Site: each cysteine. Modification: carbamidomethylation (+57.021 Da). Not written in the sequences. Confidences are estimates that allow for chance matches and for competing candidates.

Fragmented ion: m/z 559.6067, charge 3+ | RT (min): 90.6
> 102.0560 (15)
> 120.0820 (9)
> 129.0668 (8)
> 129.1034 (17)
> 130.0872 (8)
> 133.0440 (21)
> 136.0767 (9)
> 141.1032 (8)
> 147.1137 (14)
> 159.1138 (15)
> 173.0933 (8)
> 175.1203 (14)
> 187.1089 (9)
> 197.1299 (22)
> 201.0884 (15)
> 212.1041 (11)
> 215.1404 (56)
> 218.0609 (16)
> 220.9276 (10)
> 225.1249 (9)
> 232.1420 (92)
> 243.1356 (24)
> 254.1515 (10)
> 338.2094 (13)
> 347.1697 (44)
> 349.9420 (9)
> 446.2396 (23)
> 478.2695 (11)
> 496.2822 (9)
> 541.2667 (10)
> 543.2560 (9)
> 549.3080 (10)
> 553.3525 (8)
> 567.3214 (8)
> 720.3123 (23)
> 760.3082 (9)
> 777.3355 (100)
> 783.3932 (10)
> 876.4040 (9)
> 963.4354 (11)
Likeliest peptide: EILGTAQ[+0.9840]SVGCNVDGR
How sure: secure
Modifications: deamidation on Q7 | Calculated mass: 1675.7835 Da | Precursor mass error: +8.8 ppm | Intensity explained: 76% | Protein match: Large ribosomal subunit protein uL11 (RPL12, P30050) | Species: Homo sapiens | Precursor neutral mass: 1675.798 Da
What each peak is:
mz,ion
175.1203,y1
232.1420,y2
347.1697,y3
446.2396,y4
720.3123,y6
777.3355,y7
876.4040,y8
963.4354,y9
243.1356,b2
543.2560,y5-NH3
760.3082,y7-NH3
225.1249,b2-H2O
338.2094,b3-H2O
496.2822,b5-H2O
567.3214,b6-H2O
783.3932,b8-H2O
102.0560,a1
215.1404,a2
159.1138,internal-SV-CO
173.0933,internal-TA
187.1089,internal-SV
201.0884,internal-AQ[+0.9840]
218.0609,internal-GC
133.0440,imm(C(cam))

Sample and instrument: Species sampled: Homo sapiens. Recorded for this sample: method: Q Exactive, LC-MS/MS. Proteins were subjected to digestion with trypsin. The method of fragmentation was HCD.